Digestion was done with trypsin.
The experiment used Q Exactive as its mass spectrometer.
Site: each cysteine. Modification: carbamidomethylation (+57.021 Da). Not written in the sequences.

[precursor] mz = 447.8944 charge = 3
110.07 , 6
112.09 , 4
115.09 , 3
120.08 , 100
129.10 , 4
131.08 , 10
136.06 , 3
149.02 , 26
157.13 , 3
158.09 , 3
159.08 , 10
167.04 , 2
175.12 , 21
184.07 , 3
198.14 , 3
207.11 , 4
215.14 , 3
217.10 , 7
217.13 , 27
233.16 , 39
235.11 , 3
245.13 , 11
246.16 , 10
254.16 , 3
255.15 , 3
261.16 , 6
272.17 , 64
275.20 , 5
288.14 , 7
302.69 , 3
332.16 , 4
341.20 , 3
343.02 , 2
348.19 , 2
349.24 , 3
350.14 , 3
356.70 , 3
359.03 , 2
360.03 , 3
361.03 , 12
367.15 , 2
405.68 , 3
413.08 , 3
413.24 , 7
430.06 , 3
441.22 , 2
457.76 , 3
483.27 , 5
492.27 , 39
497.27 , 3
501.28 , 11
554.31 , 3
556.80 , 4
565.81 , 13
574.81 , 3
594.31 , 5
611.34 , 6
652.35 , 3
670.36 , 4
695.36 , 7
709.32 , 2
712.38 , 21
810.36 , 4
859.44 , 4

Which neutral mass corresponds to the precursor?
The m/z less the proton mass (1.00728), all multiplied by 3, is 1340.661 Da.

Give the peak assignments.
- imm(F), 120.08
- y2, 272.17
- y10-H3PO4++, 492.27
- a2, 233.16
- y1, 175.12
- y7-H3PO4, 712.38
- y11-H3PO4++, 565.81
- internal SA-CO, 131.08
- internal SA, 159.08
- y8-H3PO4++, 413.24
- internal FS-H2O, 217.10
- y6-H3PO4, 611.34
- b2, 261.16
- imm(R-NH3), 112.09
- internal FS-CO, 207.11
- y7, 810.36
- y5-H3PO4, 554.31
- y7-H3PO4++, 356.70
- y2-NH3, 255.15
- internal FS, 235.11
- y1-NH3, 158.09
- y2-H2O, 254.16
- y7++, 405.68
- y3-H3PO4, 341.20
- internal LT, 215.14
- y6, 709.32
- b3, 348.19

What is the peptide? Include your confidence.
1) LFSALTGGRS(ph)PR, almost certain, 99%

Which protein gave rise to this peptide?
Chloride channel protein (NCU06444, Q7RYX3), residues 95 to 106.

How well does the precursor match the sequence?
Calculation gives m/z 447.8940, hence an error of +0.9 ppm.